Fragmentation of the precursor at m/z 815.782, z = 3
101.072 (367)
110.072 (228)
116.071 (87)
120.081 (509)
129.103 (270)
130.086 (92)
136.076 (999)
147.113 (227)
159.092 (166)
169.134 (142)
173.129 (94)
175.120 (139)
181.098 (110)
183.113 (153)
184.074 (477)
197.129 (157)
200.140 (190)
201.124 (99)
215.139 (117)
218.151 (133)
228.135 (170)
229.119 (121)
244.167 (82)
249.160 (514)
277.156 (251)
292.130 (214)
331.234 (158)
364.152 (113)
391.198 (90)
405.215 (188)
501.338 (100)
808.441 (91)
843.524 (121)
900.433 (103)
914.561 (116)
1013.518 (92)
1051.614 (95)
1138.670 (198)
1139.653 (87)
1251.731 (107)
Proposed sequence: LYQVEYALE[+14.0157]AISHAGTAIGILAK (40%); alternatively LYQVE[+14.0157]YALEAISHAGTAIGILAK (40%)
Localization is not certain.
Protein match: Proteasome subunit alpha type (pca-3, Q7S2D6)
Residues: 18-40
Precursor neutral mass: 2444.324 Da
Interpreted peaks (best match):
101.072 (367) immonium Q
110.072 (228) immonium H
116.071 (87) none
120.081 (509) none
129.103 (270) y1-H2O
130.086 (92) y1-NH3
136.076 (999) immonium Y
147.113 (227) y1
159.092 (166) none
169.134 (142) none
173.129 (94) none
175.120 (139) none
181.098 (110) none
183.113 (153) none
184.074 (477) none
197.129 (157) none
200.140 (190) y2-H2O
201.124 (99) y2-NH3
215.139 (117) none
218.151 (133) y2
228.135 (170) int QV
229.119 (121) int VE
244.167 (82) none
249.160 (514) a2
277.156 (251) b2
292.130 (214) int YQ
331.234 (158) y3
364.152 (113) int EYA
391.198 (90) int YQV
405.215 (188) b3
501.338 (100) y5
808.441 (91) none
843.524 (121) y9
900.433 (103) none
914.561 (116) y10
1013.518 (92) none
1051.614 (95) y11
1138.670 (198) y12
1139.653 (87) none
1251.731 (107) y13

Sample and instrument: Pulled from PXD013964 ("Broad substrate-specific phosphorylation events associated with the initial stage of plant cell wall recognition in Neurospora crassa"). This sample is of Neurospora crassa origin. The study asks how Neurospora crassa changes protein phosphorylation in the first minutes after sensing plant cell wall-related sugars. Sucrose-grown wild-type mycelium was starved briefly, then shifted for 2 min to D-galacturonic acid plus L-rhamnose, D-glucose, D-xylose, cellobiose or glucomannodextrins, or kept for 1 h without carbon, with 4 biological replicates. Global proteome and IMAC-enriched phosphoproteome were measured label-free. Conditions of this sample: strain: FGSC 2489; genotype: wild type; medium: Vogel's salts, pre-grown on 2% sucrose; treatment: cellobiose; dose: 0.5%; time: 2 minute. The enzyme used for digestion was trypsin. Spectra from Q Exactive.